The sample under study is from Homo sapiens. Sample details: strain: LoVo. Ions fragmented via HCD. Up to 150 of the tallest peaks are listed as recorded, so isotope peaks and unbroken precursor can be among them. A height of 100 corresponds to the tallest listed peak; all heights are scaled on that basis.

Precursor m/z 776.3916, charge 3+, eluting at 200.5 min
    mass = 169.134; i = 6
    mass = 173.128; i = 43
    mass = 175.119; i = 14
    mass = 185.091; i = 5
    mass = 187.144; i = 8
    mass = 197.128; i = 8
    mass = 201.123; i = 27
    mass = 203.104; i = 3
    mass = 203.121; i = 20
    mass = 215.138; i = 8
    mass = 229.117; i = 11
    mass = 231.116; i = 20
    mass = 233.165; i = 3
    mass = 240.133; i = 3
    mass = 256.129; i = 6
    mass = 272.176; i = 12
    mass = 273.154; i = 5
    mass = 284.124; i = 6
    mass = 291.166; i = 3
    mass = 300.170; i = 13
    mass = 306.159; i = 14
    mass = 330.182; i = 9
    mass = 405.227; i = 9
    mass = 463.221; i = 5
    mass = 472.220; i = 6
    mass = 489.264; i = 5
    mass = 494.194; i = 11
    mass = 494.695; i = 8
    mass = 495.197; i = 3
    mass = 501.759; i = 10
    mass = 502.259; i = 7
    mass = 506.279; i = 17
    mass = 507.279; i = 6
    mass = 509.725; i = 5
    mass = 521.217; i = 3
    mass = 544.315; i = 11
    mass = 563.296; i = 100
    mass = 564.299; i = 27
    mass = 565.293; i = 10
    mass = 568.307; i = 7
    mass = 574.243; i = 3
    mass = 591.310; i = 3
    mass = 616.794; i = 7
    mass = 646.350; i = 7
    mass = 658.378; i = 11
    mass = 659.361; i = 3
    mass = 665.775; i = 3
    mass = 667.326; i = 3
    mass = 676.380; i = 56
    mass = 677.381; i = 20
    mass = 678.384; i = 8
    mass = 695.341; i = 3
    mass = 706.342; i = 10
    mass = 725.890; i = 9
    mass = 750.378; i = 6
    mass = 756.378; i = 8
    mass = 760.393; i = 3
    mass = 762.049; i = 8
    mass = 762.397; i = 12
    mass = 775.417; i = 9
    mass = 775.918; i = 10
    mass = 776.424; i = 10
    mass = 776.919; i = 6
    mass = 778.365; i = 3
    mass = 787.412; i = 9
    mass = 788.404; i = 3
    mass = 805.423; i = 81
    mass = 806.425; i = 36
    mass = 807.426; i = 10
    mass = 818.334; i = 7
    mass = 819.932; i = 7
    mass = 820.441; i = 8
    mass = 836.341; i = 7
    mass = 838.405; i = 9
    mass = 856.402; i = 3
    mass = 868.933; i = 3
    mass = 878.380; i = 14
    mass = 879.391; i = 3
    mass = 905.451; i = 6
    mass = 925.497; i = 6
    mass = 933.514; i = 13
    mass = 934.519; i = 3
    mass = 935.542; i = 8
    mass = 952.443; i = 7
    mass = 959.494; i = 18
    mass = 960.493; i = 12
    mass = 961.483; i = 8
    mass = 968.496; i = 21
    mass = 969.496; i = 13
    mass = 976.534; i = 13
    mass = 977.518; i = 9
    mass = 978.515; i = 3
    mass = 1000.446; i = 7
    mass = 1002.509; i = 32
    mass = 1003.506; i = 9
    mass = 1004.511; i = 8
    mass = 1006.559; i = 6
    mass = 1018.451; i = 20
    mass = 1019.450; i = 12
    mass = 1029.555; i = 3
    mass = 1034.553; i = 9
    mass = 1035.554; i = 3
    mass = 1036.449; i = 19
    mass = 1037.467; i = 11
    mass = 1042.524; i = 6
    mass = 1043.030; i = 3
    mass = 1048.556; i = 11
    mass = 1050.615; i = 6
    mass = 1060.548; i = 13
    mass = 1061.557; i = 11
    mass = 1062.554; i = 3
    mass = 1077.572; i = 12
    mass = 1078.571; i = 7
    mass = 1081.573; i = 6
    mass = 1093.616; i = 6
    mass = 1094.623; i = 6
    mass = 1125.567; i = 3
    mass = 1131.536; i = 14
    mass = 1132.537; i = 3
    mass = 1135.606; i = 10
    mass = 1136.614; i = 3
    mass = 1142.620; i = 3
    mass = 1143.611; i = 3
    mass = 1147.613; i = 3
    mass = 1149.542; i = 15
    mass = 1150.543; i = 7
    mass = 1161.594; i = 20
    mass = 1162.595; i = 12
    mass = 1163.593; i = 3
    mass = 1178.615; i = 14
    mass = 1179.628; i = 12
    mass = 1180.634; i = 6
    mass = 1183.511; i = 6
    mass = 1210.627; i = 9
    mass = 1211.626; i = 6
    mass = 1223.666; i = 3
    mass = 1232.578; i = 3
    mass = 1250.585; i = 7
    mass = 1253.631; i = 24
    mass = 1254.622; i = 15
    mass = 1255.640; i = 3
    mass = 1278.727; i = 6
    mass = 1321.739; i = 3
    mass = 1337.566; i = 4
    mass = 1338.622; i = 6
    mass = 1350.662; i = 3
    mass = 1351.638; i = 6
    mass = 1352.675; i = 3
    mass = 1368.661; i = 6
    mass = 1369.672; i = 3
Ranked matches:
#1 SLFDKDGDGTITTK[Carbamyl]ELGTVMR	99%
Modifications: carbamylation on K14; Calculated monoisotopic mass: 2326.1475 Da; Precursor mass error: +2.4 ppm; Matched intensity: 61%; Observed mass: 2326.153 Da; Order not fixed by the main ion series: S1-L2, F3-D4, G7-D8, G9-T10
Explained peaks:
173.13	a2
175.12	y1
185.09	internal TT-H2O
187.14	internal TI-CO
197.13	internal TI-H2O
201.12	b2
203.10	internal TT
203.12	y3^2
215.14	internal TI
231.12	internal VM
273.15	internal TK[Carbamyl]
306.16	y2
330.18	b3-H2O
405.23	y3
463.22	b4
506.28	y4
507.28	y4 isotope
509.73	b10-H2O^2
563.30	y5
564.30	y5 isotope
591.31	b5
616.79	b12-H2O^2
646.35	y11^2
658.38	y6-H2O
659.36	y6-NH3
667.33	b13-H2O^2
676.38	y6
677.38	y6 isotope
678.38	y6 2nd isotope
706.34	b6
787.41	y7-H2O
788.40	y7-NH3
805.42	y7
806.43	y7 isotope
807.43	y7 2nd isotope
868.93	y16^2
878.38	b8
879.39	b8 isotope
959.49	y8-NH3
960.49	y8-NH3 isotope
976.53	y8
1002.51	b19-H2O^2
1018.45	b10-H2O
1019.45	b10-H2O isotope
1036.45	b10
1060.55	y9-NH3
1061.56	y9-NH3 isotope
1062.55	y9-NH3 2nd isotope
1077.57	y9
1078.57	y9 isotope
1131.54	b11-H2O
1132.54	b11-H2O isotope
1149.54	b11
1150.54	b11 isotope
1161.59	y10-NH3
1162.60	y10-NH3 isotope
1163.59	y10-NH3 2nd isotope
1178.62	y10
1179.63	y10 isotope
1180.63	y10 2nd isotope
1232.58	b12-H2O
1250.59	b12
1351.64	b13